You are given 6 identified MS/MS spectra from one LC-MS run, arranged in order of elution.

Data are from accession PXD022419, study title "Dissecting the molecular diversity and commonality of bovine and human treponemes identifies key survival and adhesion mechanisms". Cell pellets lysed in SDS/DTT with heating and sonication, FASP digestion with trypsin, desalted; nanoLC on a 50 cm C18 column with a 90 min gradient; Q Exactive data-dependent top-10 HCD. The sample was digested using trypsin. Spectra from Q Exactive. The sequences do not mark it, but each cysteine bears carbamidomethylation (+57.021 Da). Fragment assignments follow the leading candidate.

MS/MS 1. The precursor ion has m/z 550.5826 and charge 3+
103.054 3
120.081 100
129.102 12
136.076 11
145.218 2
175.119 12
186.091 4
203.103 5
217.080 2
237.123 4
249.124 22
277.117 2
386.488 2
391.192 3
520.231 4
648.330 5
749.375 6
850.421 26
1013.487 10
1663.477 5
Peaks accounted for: 175.119: y1 +R | 391.192: y3 +SE | 520.231: y4 +E | 648.330: y5 +K | 749.375: y6 +T | 850.421: y7 +T | 1013.487: y8 +Y | 277.117: b2 +FE | 249.124: a2 | 203.103: internal-TT | 217.080: internal-DT | 120.081: imm(F) | 136.076: imm(Y)
Potential peptides:
1) FEGSDTYTTKESER [confident]
Modifications: none
Theoretical neutral mass: 1648.7217 Da
Error: +2.6 ppm

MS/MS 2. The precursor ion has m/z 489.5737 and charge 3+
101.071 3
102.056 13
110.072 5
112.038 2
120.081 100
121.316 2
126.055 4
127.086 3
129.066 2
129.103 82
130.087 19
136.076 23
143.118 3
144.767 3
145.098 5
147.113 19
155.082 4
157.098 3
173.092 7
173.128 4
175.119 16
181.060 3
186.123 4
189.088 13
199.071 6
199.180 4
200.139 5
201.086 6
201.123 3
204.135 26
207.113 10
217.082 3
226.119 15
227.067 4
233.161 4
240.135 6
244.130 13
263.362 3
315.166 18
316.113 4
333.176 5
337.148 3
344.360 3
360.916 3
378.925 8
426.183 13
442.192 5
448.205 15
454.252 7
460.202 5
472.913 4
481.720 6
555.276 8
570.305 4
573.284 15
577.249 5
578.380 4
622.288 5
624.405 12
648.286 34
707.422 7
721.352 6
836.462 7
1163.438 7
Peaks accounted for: 147.113: y1 +K | 204.135: y2 +G | 333.176: y3 +E | 448.205: y4 +D | 577.249: y5 +E | 648.286: y6 +A | 217.082: b2 +DT | 460.202: b4 +DK | 573.284: b5 +I | 129.103: y1-H2O | 130.087: y1-NH3 | 186.123: y2-H2O | 315.166: y3-H2O | 199.071: b2-H2O | 442.192: b4-H2O | 555.276: b5-H2O | 189.088: a2 | 173.092: internal-AE-CO | 201.086: internal-AE | 244.130: internal-DK | 316.113: internal-AED | 102.056: imm(E) | 120.081: imm(F)
Potential peptides:
1) DTDKIFVAEDEGK [confident]
Modifications: none
Theoretical neutral mass: 1465.6937 Da
Error: +3.8 ppm

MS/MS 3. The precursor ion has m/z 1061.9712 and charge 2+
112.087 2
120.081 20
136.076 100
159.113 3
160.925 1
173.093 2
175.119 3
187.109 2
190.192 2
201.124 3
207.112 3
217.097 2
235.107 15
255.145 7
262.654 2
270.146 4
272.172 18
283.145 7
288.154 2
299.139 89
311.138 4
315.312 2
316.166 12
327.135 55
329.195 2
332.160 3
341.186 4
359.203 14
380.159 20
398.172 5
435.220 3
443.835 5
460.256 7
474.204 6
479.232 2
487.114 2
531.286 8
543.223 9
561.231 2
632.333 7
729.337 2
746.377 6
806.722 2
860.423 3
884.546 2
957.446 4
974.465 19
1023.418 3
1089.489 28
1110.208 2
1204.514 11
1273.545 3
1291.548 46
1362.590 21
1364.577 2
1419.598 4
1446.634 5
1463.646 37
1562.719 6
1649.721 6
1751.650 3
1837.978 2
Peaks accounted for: 175.119: y1 +R | 272.172: y2 +P | 359.203: y3 +S | 460.256: y4 +T | 531.286: y5 +A | 632.333: y6 +T | 746.377: y7 +N | 860.423: y8 +N | 974.465: y9 +N | 1089.489: y10 +D | 1204.514: y11 +D | 1291.548: y12 +S | 1362.590: y13 +A | 1463.646: y14 +T | 1562.719: y15 +V | 1649.721: y16 +S | 327.135: b2 +YY | 474.204: b3 +F | 561.231: b4 +S | 255.145: y2-NH3 | 957.446: y9-NH3 | 479.232: y9-NH3++ | 1273.545: y12-H2O | 1446.634: y14-NH3 | 543.223: b4-H2O | 299.139: a2 | 159.113: internal-SV-CO | 173.093: internal-TA | 187.109: internal-SV | 201.124: internal-VT | 207.112: internal-FS-CO | 217.097: internal-FS-H2O | 235.107: internal-FS | 270.146: internal-SVT-H2O | 283.145: internal-YF-CO | 288.154: internal-SVT | 311.138: internal-YF | 380.159: internal-YFS-H2O | 398.172: internal-YFS | 112.087: imm(R-NH3) | 120.081: imm(F) | 136.076: imm(Y)
Potential peptides:
1) YYFSVTASDDNNNTATSPR [confident]
Modifications: none
Theoretical neutral mass: 2121.9239 Da
Error: +1.8 ppm

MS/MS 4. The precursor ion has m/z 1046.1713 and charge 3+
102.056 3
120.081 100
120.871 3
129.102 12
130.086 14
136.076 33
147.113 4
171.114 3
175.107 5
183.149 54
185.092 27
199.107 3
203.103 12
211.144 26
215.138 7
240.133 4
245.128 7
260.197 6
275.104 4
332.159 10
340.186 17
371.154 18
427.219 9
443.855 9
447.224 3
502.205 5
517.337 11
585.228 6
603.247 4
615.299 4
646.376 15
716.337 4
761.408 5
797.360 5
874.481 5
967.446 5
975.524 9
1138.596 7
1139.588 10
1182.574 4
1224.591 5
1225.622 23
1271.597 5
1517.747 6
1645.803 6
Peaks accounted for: 147.113: y1 +K | 260.197: y2 +I | 517.337: y4 +KE | 646.376: y5 +E | 761.408: y6 +D | 874.481: y7 +L | 975.524: y8 +T | 1138.596: y9 +Y | 1225.622: y10 +S | 1645.803: y13 +EYQ | 1224.591: y21++ | 203.103: b2 +TT | 447.224: b4 +FP | 129.102: y1-H2O | 130.086: y1-NH3 | 185.092: b2-H2O | 332.159: b3-H2O | 175.107: a2 | 171.114: internal-PT-CO | 183.149: internal-PI-CO | 199.107: internal-PT | 211.144: internal-PI | 215.138: internal-TL | 245.128: internal-FP | 340.186: internal-PIE | 371.154: internal-PTGD | 427.219: internal-PIES | 603.247: internal-PTGDMT | 102.056: imm(E) | 120.081: imm(F) | 136.076: imm(Y)
Potential peptides:
1) TTFPIESPTGDMTLEYQSYTLDEKEIK [confident]
Modifications: none
Theoretical neutral mass: 3135.4846 Da
Error: +2.4 ppm

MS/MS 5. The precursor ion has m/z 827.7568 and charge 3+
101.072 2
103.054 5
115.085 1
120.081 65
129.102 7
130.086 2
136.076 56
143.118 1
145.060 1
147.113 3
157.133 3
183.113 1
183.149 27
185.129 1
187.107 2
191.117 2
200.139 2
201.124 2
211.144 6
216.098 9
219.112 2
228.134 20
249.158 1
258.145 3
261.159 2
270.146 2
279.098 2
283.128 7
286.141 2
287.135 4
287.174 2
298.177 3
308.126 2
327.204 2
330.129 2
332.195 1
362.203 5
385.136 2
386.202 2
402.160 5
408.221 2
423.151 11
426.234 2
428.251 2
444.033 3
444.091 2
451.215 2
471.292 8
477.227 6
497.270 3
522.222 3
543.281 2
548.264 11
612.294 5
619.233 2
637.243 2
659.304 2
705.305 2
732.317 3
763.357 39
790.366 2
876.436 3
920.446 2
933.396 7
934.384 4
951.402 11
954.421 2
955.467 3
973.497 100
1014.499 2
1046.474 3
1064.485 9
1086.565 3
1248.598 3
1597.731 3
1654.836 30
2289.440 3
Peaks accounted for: 147.113: y1 +K | 362.203: y3 +SQ | 477.227: y4 +D | 548.264: y5 +A | 763.357: y7 +SQ | 876.436: y8 +I | 973.497: y9 +P | 1086.565: y10 +L | 145.060: b2 +SG | 308.126: b3 +Y | 423.151: b4 +D | 522.222: b5 +V | 637.243: b6 +D | 951.402: b10 | 1064.485: b11 +I | 1248.598: b13 +IA | 129.102: y1-H2O | 130.086: y1-NH3 | 258.145: y2-NH3 | 659.304: y6-NH3 | 955.467: y9-H2O | 619.233: b6-H2O | 732.317: b7-H2O | 933.396: b10-H2O | 1046.474: b11-H2O | 157.133: internal-IA-CO | 183.113: internal-IS-H2O | 183.149: internal-LP-CO | 185.129: internal-IA | 191.117: internal-AF-CO | 201.124: internal-IS | 211.144: internal-LP | 216.098: internal-SQ | 219.112: internal-AF | 261.159: internal-FL | 279.098: internal-YD | 286.141: internal-DLG | 287.135: internal-SQA | 298.177: internal-PIS | 330.129: internal-DVD | 332.195: internal-IAF | 402.160: internal-SQAD | 426.234: internal-PISQ | 471.292: internal-FLPI | 497.270: internal-PISQA | 612.294: internal-PISQAD | 101.072: imm(Q) | 120.081: imm(F) | 136.076: imm(Y)
Potential peptides:
1) SGYDVDLGSGIIAFLPISQADSQK [confident]
Modifications: none
Theoretical neutral mass: 2480.2435 Da
Error: +2.0 ppm

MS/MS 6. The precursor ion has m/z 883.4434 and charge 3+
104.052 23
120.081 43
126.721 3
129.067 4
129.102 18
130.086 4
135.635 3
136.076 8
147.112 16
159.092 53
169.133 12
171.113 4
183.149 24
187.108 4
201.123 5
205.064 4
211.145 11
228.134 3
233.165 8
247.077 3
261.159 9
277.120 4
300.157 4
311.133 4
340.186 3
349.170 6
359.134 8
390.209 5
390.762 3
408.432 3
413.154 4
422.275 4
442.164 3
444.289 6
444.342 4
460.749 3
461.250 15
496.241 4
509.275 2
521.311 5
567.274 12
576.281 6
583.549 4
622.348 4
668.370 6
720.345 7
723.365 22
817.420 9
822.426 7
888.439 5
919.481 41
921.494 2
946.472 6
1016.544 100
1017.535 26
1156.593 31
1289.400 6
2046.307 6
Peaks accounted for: 147.112: y1 +K | 461.250: y4 +AGW | 576.281: y5 +D | 817.420: y8 +GAL | 946.472: y9 +E | 1156.593: y11 +PL | 261.159: b2 +LF | 390.209: b3 +E | 720.345: b6 +AQM | 129.102: y1-H2O | 130.086: y1-NH3 | 233.165: a2 | 300.157: internal-LEG | 340.186: internal-PLE | 104.052: imm(M) | 120.081: imm(F) | 159.092: imm(W)
Potential peptides:
1) LFEAQMMDLSVNIPLEGALDAGWK [fairly confident]
Modifications: none
Theoretical neutral mass: 2647.3026 Da
Error: +2.2 ppm
Likely interfering peptide: DGWAGM[Oxidation]FDEFDMLTPPVGVAFSDK [z=3] - 349.170: y3 | 359.134: b3 | 496.241: y4 | 567.274: y5 | 723.365: y7 | 1016.544: y10